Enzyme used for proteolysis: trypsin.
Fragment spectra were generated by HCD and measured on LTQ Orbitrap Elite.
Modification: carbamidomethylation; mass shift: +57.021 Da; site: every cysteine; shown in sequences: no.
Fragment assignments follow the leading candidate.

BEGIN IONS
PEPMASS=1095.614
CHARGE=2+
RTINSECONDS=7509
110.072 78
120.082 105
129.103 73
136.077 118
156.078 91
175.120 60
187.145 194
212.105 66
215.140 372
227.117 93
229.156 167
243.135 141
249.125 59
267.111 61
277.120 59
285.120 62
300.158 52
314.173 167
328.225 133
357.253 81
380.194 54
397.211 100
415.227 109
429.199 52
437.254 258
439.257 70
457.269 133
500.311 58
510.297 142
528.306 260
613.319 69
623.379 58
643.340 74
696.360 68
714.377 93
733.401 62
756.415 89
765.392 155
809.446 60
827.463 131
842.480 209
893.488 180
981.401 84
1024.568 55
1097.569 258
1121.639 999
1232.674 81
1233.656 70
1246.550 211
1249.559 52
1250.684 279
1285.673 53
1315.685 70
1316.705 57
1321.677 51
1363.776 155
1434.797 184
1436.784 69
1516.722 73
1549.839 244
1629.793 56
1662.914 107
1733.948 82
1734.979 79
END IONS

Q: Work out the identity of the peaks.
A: 229.156: y2, 357.253: y3, 1024.568: y9, 1121.639: y10, 1250.684: y11, 1363.776: y12, 1434.797: y13, 1549.839: y14, 1662.914: y15, 1733.948: y16, 215.140: b2, 328.225: b3, 457.269: b4, 528.306: b5, 756.415: b7, 827.463: b8, 809.446: b15++, 1232.674: y11-H2O, 1233.656: y11-NH3, 439.257: b4-H2O, 510.297: b5-H2O, 623.379: b6-H2O, 187.145: a2, 500.311: a5, 243.135: int. LE, 300.158: int. AID, 314.173: int. LEA, 429.199: int. EAID

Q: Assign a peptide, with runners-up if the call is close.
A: TLLEAIDAIEPPTRPTDKPL (99%)

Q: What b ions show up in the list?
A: b2, b3, b4, b5, b7, b8 and b15.